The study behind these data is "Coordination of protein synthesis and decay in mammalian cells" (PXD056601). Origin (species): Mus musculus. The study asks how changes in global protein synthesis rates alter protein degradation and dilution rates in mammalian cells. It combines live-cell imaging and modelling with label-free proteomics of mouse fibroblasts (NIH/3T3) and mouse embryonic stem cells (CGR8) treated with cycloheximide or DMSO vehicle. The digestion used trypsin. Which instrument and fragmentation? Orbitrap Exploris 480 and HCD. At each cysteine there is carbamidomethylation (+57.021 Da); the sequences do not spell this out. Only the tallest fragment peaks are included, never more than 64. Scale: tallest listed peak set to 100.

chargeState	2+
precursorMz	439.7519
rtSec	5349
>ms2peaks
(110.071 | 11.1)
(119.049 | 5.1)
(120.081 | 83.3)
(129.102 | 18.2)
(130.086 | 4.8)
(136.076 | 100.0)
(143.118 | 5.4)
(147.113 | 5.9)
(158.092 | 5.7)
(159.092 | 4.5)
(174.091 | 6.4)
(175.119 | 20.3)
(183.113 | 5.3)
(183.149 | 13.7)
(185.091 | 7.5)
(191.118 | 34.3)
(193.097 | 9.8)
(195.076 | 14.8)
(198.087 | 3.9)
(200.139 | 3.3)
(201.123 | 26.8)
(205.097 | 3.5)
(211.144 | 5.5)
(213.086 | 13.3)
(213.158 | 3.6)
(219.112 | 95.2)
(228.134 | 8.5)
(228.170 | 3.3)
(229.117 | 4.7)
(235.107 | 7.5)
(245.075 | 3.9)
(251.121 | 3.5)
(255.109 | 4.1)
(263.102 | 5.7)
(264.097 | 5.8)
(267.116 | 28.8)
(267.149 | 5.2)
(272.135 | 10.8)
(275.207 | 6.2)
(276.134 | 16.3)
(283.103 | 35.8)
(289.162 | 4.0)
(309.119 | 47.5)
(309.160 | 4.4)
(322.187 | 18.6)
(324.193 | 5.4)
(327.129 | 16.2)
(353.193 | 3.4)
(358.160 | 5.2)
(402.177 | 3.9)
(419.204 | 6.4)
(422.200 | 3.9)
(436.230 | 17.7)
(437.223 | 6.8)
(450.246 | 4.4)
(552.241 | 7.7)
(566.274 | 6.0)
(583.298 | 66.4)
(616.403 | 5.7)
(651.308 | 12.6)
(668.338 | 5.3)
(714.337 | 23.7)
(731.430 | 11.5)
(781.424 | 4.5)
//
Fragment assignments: 147.11 (y1+), 275.21 (y2+), 616.40 (y5+), 731.43 (y6+), 263.10 (b2+), 129.10 (y1-H2O+), 130.09 (y1-NH3+), 235.11 (a2+), 120.08 (Imm-F)
Ranking:
- FDELVKK [40%]
- none of these [60%]
Neutral mass: 877.489 Da